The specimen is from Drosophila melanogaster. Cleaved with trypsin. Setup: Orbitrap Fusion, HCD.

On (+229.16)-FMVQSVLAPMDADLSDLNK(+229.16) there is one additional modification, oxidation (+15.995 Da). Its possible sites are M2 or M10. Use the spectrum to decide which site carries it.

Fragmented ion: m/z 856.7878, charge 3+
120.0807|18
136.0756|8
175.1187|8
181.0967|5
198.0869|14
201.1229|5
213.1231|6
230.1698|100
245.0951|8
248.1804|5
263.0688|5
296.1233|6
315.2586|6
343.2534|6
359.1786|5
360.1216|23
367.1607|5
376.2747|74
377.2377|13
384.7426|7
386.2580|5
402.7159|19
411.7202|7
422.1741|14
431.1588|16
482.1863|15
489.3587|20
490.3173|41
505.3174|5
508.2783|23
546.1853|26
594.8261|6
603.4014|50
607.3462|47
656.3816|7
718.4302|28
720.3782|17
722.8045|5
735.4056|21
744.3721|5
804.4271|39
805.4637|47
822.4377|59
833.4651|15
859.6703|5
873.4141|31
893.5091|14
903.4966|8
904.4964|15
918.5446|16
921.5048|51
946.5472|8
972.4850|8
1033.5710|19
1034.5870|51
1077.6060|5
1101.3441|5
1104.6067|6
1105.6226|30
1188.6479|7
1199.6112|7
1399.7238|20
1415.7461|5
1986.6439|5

The site is M10, and the peptide is written (+229.16)-FMVQSVLAPM(+15.99)DADLSDLNK(+229.16). Judged by b(5) at 822.4377, b(6) at 921.5048 and b(7) at 1034.5870, the fit is to M10 and not to M2.

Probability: 0.99
Peak annotations:
- 376.2747: y(1)
- 490.3173: y(2)
- 603.4014: y(3)
- 718.4302: y(4)
- 805.4637: y(5)
- 918.5446: y(6)
- 1033.5710: y(7)
- 1104.6067: y(8)
- 377.2377: b(1)
- 508.2783: b(2)
- 607.3462: b(3)
- 735.4056: b(4)
- 822.4377: b(5)
- 921.5048: b(6)
- 1034.5870: b(7)
- 1105.6226: b(8)
- 1399.7238: y(11)-CH4SO
- 804.4271: b(5)-H2O
- 903.4966: b(6)-H2O
- 893.5091: a(6)
- 201.1229: internal LS
- 245.0951: internal PM(+15.99)
- 263.0688: internal M(+15.99)D
- 360.1216: internal PM(+15.99)D
- 431.1588: internal APM(+15.99)D
- 546.1853: internal PM(+15.99)DAD
- 120.0807: imm. F
- 230.1698: tag ion